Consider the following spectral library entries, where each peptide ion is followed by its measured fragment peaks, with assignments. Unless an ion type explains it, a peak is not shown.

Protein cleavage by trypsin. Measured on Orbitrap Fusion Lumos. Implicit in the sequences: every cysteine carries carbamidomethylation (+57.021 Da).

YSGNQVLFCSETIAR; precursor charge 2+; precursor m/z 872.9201
101.071[3.1] imm(Q);
136.076[15.6] imm(Y);
172.072[2.8] internal GN;
175.118[9.9] y1;
223.107[7.9] a2;
229.130[2.5] y2-NH3;
243.109[5.1] internal NQ;
246.154[5.5] y2;
251.103[6.1] b2;
259.103[5.7] internal SGN;
290.114[3.8] b3-H2O;
300.130[4.9] internal GNQ;
387.164[5.8] internal SGNQ;
422.164[8.5] b4;
460.286[9.2] y4;
533.199[8.9] b5-NH3;
550.227[5.9] b5;
632.263[3.7] b6-NH3;
676.362[13.8] y6;
819.370[2.9] y7-NH3;
836.392[31.3] y7;
983.458[70.6] y8;
1078.543[3.4] y9-H2O;
1096.543[100.0] y9;
1195.611[42.1] y10;
1306.650[4.7] y11-NH3;
1323.665[11.6] y11
P(correct): 0.99